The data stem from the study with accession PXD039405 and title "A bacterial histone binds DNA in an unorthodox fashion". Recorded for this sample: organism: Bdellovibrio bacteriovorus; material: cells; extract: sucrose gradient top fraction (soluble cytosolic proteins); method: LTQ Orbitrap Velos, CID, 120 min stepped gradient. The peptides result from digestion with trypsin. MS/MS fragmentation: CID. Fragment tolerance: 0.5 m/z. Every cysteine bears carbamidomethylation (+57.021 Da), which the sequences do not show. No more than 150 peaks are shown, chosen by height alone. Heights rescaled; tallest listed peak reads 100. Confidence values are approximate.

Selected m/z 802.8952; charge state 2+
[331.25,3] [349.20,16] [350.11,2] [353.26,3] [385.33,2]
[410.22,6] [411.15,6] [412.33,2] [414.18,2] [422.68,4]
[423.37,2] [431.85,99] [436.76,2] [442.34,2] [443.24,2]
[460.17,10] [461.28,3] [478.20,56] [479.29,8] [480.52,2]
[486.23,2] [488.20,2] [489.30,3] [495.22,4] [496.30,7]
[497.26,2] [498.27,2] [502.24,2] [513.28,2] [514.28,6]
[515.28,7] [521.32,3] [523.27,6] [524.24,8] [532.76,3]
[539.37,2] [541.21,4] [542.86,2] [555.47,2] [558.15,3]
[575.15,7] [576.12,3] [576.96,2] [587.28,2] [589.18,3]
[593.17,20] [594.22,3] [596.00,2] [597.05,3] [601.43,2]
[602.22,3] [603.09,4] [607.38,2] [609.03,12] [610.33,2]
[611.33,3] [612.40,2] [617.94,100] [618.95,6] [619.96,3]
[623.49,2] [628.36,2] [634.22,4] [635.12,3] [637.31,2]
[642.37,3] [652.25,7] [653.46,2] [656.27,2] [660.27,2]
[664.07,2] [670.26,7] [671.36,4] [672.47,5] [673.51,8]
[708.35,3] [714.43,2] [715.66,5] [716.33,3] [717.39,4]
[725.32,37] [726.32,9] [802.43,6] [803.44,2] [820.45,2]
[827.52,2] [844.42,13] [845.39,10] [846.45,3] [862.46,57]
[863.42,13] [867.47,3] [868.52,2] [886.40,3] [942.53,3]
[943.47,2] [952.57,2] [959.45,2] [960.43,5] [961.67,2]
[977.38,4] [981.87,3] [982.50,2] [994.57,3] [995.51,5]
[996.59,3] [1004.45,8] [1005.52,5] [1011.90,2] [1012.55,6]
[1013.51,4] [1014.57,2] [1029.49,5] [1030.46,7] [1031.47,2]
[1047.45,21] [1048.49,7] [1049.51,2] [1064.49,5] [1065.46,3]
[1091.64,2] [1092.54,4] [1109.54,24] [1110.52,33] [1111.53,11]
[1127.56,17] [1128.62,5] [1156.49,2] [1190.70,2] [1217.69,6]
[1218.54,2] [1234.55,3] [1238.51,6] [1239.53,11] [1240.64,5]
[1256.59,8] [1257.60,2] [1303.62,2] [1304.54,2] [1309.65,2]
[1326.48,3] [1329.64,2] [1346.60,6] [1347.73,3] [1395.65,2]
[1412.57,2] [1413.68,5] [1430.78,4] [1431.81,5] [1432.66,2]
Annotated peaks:
- y3, 349.20
- y4, 478.20
- y5, 593.17
- y7, 862.46
- y7^2+, 431.85
- y8, 977.38
- y9, 1064.49
- y11, 1234.55
- y11^2+, 617.94
- b5, 541.21
- b6, 628.36
- b9, 1012.55
- b10, 1127.56
- b11, 1256.59
- y4-18, 460.17
- y7-18, 844.42
- y8-17, 960.43
- y9-17, 1047.45
- y11-18^2+, 609.03
- y12-17, 1346.60
- y12-18^2+, 673.51
- b3-18, 353.26
- b4-18, 410.22
- b4-17, 411.15
- b5-18, 523.27
- b5-17, 524.24
- b6-17, 611.33
- b7-18, 725.32
- b9-18, 994.57
- b9-17, 995.51
- b10-18, 1109.54
- b10-17, 1110.52
- b11-17, 1239.53
- b13-17, 1413.68
- y3 isotope, 350.11
- b4-17 isotope, 412.33
- y4 isotope, 479.29
- y5 isotope, 594.22
- y7 isotope, 863.42
- b9-17 isotope, 996.59
- b9 isotope, 1013.51
- y9-17 isotope, 1048.49
- y9 isotope, 1065.46
- b10-17 isotope, 1111.53
- b10 isotope, 1128.62
- b11-17 isotope, 1240.64
- b11 isotope, 1257.60
- y12-17 isotope, 1347.73
Top hit: QIEGISDIRDESSR
Estimated confidence: near certain
Modified residues: none
Elemental formula: C64H109N21O27
Theoretical neutral mass: 1603.7802 Da
Bonds covered: 7 of 13
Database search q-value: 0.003
Precursor neutral mass: 1603.776 Da